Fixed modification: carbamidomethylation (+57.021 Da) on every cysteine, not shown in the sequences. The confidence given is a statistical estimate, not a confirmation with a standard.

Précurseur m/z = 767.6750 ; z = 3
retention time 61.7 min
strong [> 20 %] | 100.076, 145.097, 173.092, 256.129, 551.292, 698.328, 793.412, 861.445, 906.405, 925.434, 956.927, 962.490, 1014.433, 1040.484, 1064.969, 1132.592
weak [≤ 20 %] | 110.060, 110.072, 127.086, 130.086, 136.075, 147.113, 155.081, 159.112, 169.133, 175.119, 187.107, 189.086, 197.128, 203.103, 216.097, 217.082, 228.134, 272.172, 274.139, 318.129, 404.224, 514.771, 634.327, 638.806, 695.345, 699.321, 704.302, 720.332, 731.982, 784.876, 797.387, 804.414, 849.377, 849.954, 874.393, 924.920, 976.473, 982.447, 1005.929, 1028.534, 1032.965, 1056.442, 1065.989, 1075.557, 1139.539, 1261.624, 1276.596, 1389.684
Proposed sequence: ATTDTNEEYHVDQVM(+15.99)FATGR
Conf.: confident
Modified residues: oxidation on M15
Chemical formula: C96H145N27O37S
Monoisotopic mass: 2300.0015 Da
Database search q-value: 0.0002
Measured neutral mass: 2300.003 Da
Peak identities: 175.119 y1, 404.224 y4, 551.292 y5, 698.328 y6, 797.387 y7, 1040.484 y9, 1139.539 y10, 1276.596 y11, 638.806 y11^2+, 720.332 y12^2+, 784.876 y13^2+, 849.377 y14^2+, 906.405 y15^2+, 956.927 y16^2+, 1014.433 y17^2+, 1064.969 y18^2+, 173.092 b2, 274.139 b3, 634.327 y6-64, 1075.557 y10-64, 924.920 y16-64^2+, 982.447 y17-64^2+, 1005.929 y17-17^2+, 1032.965 y18-64^2+, 1056.442 y18-17^2+, 155.081 b2-18, 256.129 b3-18, 145.097 a2, 189.086 internal TD-28, 203.103 internal TT, 216.097 internal TN, 217.082 internal TD, 228.134 internal QV, 318.129 internal TTD, 110.072 H immonium, 136.075 Y immonium
Apparently also in the isolation window: SSVEGLTGESNLSVR (2+), giving 804.414 y7, 861.445 y8, 962.490 y9, 1132.592 y11

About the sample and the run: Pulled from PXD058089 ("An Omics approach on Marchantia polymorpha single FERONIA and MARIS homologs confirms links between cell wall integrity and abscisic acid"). Sample species: Marchantia polymorpha. Conditions of this sample: run type: fraction series; material: thallus with rhizoids; pooled conditions: Tak-1, Tak-2, Mpfer-1, Mpmri-1; extract: strong cation exchange fractionation; fraction: SCX fraction 5. Cleaved with trypsin. Which instrument and fragmentation? Q Exactive Plus and HCD.